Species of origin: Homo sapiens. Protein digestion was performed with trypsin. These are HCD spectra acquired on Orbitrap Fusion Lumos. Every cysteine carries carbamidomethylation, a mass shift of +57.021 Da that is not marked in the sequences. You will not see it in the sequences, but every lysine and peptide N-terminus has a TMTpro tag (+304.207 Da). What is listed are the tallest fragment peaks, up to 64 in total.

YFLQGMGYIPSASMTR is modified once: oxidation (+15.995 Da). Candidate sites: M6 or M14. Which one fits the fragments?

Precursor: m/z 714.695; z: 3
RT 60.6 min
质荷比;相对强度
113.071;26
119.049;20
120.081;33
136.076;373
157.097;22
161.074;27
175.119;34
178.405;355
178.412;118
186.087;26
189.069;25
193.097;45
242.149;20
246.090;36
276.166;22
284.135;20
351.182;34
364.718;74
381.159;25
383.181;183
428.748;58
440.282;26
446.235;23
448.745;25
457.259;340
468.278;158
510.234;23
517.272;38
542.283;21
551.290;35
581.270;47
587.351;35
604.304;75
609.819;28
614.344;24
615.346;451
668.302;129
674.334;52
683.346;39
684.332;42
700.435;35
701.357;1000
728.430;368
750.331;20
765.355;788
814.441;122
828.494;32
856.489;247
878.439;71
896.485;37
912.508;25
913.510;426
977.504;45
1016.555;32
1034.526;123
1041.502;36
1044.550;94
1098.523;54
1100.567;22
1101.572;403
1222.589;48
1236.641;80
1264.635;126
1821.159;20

The ions y7++ at 383.181, y7 at 765.355 and b7 at 1101.572 fit M14 and not M6. The modification is located at M14, i.e. YFLQGMGYIPSASM[+15.9949]TR.

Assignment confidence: almost certain
Peak labels: y1 175.119, y2 276.166, y4 510.234, y5 581.270, y6 668.302, y7 765.355, y7++ 383.181, y8 878.439, y9 1041.502, y10 1098.523, b1 468.278, b2 615.346, b3 728.430, b4 856.489, b5 913.510, b6 1044.550, b7 1101.572, b8 1264.635, y4-CH4SO 446.235, y5-CH4SO 517.272, y6-CH4SO 604.304, y7-CH4SO 701.357, y7-CH4SO++ 351.182, y8-CH4SO 814.441, y9-CH4SO 977.504, y10-CH4SO 1034.526, y12-CH4SO 1222.589, b5-NH3 896.485, a1 440.282, a2 587.351, a3 700.435, a4 828.494, a6 1016.555, a8 1236.641, int. GM-CO 161.074, int. QG 186.087, int. GM 189.069, int. LQ 242.149, int. GMG 246.090, imm(F) 120.081, imm(Y) 136.076